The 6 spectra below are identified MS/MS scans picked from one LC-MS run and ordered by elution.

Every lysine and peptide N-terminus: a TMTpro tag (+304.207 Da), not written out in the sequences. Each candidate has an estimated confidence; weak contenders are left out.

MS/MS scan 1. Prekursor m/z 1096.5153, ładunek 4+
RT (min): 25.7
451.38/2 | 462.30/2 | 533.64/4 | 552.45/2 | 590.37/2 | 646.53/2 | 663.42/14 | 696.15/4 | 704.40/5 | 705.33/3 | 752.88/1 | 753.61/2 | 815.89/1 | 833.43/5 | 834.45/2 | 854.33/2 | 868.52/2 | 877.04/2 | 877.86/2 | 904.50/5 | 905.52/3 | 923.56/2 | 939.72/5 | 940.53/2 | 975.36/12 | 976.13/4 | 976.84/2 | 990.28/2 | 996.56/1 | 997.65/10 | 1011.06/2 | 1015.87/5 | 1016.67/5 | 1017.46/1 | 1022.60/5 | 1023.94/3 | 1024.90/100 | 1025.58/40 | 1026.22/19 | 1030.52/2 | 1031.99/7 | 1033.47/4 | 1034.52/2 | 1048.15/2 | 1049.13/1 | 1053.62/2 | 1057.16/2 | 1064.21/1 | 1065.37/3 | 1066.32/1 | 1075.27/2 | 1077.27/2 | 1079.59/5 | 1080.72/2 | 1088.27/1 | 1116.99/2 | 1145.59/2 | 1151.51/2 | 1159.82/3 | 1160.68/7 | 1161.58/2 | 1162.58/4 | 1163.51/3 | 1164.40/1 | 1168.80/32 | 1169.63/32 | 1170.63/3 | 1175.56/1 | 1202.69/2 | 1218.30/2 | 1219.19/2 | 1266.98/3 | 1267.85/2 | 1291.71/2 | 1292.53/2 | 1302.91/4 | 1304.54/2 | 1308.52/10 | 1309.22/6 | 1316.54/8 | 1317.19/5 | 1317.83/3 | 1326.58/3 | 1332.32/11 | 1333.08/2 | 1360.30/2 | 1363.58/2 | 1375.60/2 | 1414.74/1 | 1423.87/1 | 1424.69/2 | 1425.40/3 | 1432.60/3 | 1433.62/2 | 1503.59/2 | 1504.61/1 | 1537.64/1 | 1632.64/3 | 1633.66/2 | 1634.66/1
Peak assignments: 704.40 -> y6; 904.50 -> y8 +AE; 1033.47 -> y9 +E; 1162.58 -> y10 +E; 1048.15 -> y18^2; 1168.80 -> y21^2 +PSG; 696.15 -> b7^2; 939.72 -> b13^2; 975.36 -> b14^2 +A; 1024.90 -> b15^2 +V; 1266.98 -> b20^2; 1316.54 -> b21^2 +V; 905.52 -> y8 13C; 1034.52 -> y9 13C; 1163.51 -> y10 13C
Proposed sequence: AKQEPEVNGGSGDAVPSGNEVSENMEEEAENQAESR - 0.99

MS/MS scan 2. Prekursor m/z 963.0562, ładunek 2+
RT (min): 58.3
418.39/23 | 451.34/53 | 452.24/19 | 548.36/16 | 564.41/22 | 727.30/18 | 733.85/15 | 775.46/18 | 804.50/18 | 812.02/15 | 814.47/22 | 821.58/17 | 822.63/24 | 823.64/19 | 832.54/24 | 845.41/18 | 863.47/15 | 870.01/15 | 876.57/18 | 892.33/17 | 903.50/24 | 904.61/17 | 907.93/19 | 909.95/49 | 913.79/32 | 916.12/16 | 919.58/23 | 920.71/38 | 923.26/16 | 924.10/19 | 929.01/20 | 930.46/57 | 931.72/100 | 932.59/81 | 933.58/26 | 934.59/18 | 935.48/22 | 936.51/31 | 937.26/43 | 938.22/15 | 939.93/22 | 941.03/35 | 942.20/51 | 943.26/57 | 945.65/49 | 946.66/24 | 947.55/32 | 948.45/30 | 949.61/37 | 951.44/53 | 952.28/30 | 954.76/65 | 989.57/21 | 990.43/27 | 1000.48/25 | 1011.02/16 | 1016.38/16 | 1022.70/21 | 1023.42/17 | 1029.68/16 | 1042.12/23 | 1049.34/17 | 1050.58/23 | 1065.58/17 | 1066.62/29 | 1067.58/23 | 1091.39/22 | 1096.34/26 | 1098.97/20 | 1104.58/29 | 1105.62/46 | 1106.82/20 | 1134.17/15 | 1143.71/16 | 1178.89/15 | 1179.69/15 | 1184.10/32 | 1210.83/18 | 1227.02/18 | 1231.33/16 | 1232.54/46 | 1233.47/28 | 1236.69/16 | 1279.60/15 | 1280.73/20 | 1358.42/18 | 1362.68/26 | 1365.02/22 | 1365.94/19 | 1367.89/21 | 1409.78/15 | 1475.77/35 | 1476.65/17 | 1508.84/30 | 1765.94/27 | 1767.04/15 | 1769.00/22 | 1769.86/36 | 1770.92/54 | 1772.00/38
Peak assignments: 451.34 -> y1 +K; 564.41 -> y2 +L; 821.58 -> y4 +QE; 936.51 -> y5 +D; 1065.58 -> y6 +E; 1279.60 -> y8 +TL; 418.39 -> b1 +L; 989.57 -> b6; 1104.58 -> b7 +D; 1232.54 -> b8 +Q; 804.50 -> y4-NH3; 452.24 -> y1 13C; 1233.47 -> b8 13C
Proposed sequence: LVETLEDQELK - 0.90

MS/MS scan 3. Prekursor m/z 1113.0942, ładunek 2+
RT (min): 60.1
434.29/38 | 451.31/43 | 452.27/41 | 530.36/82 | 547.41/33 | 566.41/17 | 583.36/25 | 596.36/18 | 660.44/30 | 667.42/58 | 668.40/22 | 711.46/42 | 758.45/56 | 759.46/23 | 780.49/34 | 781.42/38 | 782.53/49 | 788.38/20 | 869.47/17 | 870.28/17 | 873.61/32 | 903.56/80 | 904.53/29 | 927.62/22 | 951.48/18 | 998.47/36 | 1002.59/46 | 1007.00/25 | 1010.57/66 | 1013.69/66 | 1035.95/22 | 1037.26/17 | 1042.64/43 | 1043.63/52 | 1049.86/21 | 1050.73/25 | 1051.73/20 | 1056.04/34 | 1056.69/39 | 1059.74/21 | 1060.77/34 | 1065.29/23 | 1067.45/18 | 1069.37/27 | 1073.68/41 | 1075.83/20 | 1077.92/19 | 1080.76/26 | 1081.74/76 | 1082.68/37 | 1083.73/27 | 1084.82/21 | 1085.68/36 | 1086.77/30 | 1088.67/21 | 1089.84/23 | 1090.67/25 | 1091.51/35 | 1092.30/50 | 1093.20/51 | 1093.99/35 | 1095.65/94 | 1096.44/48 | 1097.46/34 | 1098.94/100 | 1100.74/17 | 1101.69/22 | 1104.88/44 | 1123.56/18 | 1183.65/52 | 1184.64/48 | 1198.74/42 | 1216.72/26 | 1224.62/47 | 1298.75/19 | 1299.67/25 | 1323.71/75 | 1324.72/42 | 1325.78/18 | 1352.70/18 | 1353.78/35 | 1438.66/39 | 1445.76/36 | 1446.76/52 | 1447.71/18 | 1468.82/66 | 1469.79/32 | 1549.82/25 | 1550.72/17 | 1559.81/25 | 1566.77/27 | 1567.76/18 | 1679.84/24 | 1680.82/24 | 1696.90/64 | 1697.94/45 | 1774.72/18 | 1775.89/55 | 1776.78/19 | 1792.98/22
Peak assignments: 451.31 -> y1 +K; 566.41 -> y2 +D; 1183.65 -> y8; 1298.75 -> y9 +D; 1445.76 -> y10 +F; 596.36 -> b2 +YQ; 927.62 -> b5 +AIF; 1042.64 -> b6 +D; 1774.72 -> b13; 951.48 -> y6-NH3; 667.42 -> y3 or b3; 780.49 -> y4 or b4; 1184.64 -> y8 13C
Proposed sequence: YQAIFDNTTSLTDK - 0.90

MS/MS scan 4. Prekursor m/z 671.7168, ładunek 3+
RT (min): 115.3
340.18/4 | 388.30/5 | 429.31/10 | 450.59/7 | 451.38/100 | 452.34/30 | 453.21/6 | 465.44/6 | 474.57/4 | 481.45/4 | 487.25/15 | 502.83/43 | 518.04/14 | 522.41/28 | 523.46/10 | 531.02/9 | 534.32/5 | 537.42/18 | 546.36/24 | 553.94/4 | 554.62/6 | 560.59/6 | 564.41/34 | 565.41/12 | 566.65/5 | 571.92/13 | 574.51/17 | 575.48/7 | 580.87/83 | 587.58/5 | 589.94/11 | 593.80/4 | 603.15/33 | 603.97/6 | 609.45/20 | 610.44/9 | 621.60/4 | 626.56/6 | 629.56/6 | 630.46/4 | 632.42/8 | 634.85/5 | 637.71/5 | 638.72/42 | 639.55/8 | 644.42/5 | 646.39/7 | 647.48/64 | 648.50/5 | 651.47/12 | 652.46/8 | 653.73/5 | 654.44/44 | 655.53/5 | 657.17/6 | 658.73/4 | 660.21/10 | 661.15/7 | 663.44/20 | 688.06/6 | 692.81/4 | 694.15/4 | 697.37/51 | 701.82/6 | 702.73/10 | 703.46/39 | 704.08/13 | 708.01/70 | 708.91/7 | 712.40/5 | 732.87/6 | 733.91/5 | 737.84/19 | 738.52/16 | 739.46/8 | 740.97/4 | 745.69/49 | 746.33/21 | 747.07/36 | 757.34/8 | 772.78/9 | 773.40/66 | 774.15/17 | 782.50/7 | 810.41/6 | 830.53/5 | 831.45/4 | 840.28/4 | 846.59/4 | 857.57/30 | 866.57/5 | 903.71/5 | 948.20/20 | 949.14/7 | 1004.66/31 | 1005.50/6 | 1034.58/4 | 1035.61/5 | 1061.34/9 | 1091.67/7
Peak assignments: 451.38 -> y1 +K; 522.41 -> y2 +A; 609.45 -> y3 +S; 738.52 -> y4 +E; 866.57 -> y6 +GA; 697.37 -> y11^2; 846.59 -> b4; 903.71 -> b5 +G; 1034.58 -> b6 +M; 518.04 -> b6^2; 574.51 -> b7^2 +L; 603.15 -> b8^2 +G; 638.72 -> b9^2 +A; 746.33 -> b11^2 +ES; 452.34 -> y1 13C; 523.46 -> y2 13C; 610.44 -> y3 13C; 739.46 -> y4 13C
Proposed sequence: EWLLGMLGAESAK - 0.90

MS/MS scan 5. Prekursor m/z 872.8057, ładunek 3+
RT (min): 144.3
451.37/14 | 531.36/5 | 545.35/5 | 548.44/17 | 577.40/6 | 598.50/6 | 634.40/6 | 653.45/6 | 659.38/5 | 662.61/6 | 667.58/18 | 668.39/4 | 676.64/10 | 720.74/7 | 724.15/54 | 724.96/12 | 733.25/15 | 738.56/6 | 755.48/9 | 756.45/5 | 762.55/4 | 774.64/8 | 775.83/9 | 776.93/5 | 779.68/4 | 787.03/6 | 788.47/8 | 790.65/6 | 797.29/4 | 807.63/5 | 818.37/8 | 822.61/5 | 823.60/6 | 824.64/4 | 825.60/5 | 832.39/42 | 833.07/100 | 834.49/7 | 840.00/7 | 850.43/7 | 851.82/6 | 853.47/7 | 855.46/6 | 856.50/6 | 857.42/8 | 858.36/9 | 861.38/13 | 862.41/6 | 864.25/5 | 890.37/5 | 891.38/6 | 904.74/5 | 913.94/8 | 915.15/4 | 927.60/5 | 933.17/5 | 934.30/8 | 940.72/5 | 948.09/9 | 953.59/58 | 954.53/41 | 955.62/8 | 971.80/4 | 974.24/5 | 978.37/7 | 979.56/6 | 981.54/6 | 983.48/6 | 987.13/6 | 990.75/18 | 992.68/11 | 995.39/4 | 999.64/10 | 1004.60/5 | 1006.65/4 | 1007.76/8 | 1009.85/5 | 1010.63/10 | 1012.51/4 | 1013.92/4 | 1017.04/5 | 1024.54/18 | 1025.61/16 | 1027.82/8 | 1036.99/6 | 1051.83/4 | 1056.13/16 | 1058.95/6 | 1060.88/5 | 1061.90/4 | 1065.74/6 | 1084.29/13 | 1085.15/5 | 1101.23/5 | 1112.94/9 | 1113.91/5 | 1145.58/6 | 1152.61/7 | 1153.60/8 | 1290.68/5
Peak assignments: 545.35 -> y4; 755.48 -> y6 +PL; 856.50 -> y7 +T; 953.59 -> y8 +P; 1024.54 -> y9 +A; 1152.61 -> y10 +Q; 762.55 -> b4; 676.64 -> b9^2; 733.25 -> b10^2 +L; 832.39 -> b12^2 +QA; 857.42 -> b5-H2O; 724.15 -> b10-H2O^2; 548.44 -> a3; 756.45 -> y6 13C; 954.53 -> y8 13C
Proposed sequence: GLTWLMEDTLQAPTPLQIER - 0.90

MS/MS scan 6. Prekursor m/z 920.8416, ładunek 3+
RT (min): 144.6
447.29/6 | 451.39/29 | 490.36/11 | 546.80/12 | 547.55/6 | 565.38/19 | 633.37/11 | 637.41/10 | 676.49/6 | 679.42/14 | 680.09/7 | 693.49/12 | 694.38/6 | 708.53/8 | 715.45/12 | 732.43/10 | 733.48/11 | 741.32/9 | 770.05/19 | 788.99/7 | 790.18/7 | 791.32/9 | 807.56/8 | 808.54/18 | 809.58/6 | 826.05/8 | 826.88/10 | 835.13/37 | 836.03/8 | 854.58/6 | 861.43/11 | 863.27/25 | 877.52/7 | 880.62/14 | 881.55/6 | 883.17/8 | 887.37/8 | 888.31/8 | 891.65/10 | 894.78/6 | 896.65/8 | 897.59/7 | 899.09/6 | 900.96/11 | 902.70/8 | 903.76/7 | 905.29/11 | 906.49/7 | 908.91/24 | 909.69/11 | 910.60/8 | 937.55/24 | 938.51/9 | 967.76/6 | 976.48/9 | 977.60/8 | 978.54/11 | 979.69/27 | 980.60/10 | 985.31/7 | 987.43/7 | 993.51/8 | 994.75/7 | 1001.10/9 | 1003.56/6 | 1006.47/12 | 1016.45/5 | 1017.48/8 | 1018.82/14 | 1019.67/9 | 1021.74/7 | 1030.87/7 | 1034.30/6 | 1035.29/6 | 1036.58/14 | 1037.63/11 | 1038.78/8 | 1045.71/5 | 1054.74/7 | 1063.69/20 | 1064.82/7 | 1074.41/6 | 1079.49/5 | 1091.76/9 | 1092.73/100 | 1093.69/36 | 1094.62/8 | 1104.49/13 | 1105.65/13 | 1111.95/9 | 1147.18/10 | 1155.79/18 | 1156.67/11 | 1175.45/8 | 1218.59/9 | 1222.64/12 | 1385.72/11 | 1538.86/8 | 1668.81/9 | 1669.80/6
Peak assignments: 451.39 -> y1 +K; 565.38 -> y2 +N; 693.49 -> y3 +Q; 808.54 -> y4 +D; 937.55 -> y5 +E; 1036.58 -> y6 +V; 1222.64 -> y7 +W; 1385.72 -> y8 +Y; 1668.81 -> y11 +PSV; 835.13 -> y11^2; 891.65 -> y12^2 +I; 733.48 -> b4; 880.62 -> b5 +F; 979.69 -> b6 +V; 1092.73 -> b7 +I; 1538.86 -> b11; 770.05 -> b11^2; 863.27 -> b12^2 +W; 1155.79 -> b17^2; 676.49 -> y3-NH3; 715.45 -> b4-H2O; 679.42 -> b10-H2O^2; 694.38 -> y3 13C; 809.58 -> y4 13C; 881.55 -> b5 13C; 938.51 -> y5 13C; 980.60 -> b6 13C; 1037.63 -> y6 13C; 1093.69 -> b7 13C; 1669.80 -> y11 13C
Proposed sequence: VISEFVIPSVYWVEDQNK - 0.99

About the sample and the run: The sample material stems from Homo sapiens. HEK293T cells were subjected to Torin1 treatment or withdrawal of single amino acids, and newly synthesized proteins were labelled with azidohomoalanine, enriched on streptavidin and quantified by TMTpro 16plex. Sample conditions: strain: HEK293T; material: cultured cells; extract: AHA-labelled newly synthesized proteins, streptavidin enrichment. The proteins underwent trypsin digestion. Spectra were recorded on Orbitrap Fusion Lumos using CID fragmentation. The fragment scans are low resolution (about ±0.5 m/z).